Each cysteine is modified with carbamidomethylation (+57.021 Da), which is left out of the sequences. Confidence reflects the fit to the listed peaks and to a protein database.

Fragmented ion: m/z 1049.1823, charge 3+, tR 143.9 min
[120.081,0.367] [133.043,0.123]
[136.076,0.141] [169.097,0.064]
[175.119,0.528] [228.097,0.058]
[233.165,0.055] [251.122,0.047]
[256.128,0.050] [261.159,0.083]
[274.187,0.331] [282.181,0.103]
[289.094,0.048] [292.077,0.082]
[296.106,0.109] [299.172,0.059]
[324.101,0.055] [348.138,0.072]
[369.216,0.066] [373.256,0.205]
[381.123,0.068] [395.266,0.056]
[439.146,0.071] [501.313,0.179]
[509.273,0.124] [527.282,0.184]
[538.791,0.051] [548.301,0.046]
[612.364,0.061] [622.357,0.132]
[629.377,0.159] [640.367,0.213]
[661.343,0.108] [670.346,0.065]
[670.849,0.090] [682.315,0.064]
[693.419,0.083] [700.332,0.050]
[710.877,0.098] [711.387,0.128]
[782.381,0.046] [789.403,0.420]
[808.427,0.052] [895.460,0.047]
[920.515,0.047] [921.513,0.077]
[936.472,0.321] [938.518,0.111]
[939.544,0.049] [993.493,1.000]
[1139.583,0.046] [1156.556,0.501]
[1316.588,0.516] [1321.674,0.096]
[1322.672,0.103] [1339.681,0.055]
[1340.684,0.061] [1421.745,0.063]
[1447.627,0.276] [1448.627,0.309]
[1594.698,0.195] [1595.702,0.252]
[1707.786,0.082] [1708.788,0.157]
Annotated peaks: [(175.119, "y1+"), (274.187, "y2+"), (373.256, "y3+"), (501.313, "y4+"), (629.377, "y5+"), (789.403, "y6+"), (936.472, "y7+"), (993.493, "y8+"), (1156.556, "y9+"), (1316.588, "y10+"), (1447.627, "y11+"), (1594.698, "y12+"), (1707.786, "y13+"), (527.282, "b6+"), (640.367, "b7+"), (1339.681, "b14+"), (228.097, "b3-H2O+"), (509.273, "b6-H2O+"), (622.357, "b7-H2O+"), (808.427, "b9-NH3+"), (920.515, "b10-H2O+"), (1321.674, "b14-H2O+"), (169.097, "internal-PA"), (233.165, "internal-LF-CO"), (256.128, "internal-SPA"), (261.159, "internal-LF"), (282.181, "internal-PAL"), (289.094, "internal-CQ"), (292.077, "internal-MC"), (296.106, "internal-CY-CO"), (299.172, "internal-IAN"), (324.101, "internal-CY"), (369.216, "internal-SPAL"), (381.123, "internal-CYG"), (395.266, "internal-PALI"), (439.146, "internal-FMC"), (120.081, "imm F"), (133.043, "imm C(cam)"), (136.076, "imm Y"), (1322.672, "b14-H2O+ 13C"), (1340.684, "b14+ 13C"), (1448.627, "y11+ 13C"), (1595.702, "y12+ 13C"), (1708.788, "y13+ 13C")]
Plausible peptides:
#1 GTSPALIANIAENSVLFMCYGFCQQVVR [near certain]
Modifications: only the fixed ones
Formula: C138H217N37O41S3
Theoretical neutral mass: 3144.5195 Da
Error: +1.8 ppm
Intensity explained: 85%
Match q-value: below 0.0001
Taxon: Mus musculus
Precursor neutral mass: 3144.525 Da
Residues whose order the peaks leave open: G1-L6, A8-S14

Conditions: organism=Mus musculus. Experimental condition: genotype: wild type; material: kidney; extract: integral membrane fraction (carbonate-extracted); time: adult. Protein digestion was performed with trypsin.